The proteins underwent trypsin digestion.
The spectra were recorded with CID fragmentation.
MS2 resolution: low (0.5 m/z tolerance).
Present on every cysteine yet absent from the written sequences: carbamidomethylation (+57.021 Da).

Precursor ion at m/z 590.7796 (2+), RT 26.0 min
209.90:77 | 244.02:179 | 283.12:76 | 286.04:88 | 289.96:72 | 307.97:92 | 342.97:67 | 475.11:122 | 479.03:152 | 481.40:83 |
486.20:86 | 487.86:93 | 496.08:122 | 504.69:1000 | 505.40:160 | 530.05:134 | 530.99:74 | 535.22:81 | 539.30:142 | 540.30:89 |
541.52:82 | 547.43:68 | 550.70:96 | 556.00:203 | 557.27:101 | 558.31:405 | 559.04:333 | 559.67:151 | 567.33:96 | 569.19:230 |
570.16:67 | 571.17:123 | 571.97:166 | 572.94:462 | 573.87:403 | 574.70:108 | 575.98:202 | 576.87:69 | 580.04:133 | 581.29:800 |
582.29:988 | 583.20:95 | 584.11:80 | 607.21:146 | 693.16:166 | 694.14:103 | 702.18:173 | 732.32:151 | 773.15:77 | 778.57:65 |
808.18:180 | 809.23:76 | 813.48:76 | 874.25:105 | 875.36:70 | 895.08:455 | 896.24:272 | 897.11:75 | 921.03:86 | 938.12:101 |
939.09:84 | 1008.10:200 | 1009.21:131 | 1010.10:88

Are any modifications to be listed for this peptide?
Yes, namely oxidation on M10.

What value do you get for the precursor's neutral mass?
Evaluating 2 × (m/z − 1.00728) gives 1179.545 Da.

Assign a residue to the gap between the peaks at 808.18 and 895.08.
The separation is 86.90, consistent with serine (S) at residue mass 87.03.

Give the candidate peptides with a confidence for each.
TALSDVDGQM[Oxidation]K, probability 99%

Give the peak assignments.
286.04 b3
479.03 y4
504.69 y9²⁺
569.19 b6-H2O
581.29 p-H2O²⁺
693.16 y6
702.18 b7
808.18 y7
809.23 y7 M+1
895.08 y8
896.24 y8 M+1

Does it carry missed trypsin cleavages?
No missed cleavages.

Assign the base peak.
The m/z 504.69 peak is y9²⁺, meaning the last 9 residues (LSDVDGQMK), charge 2+.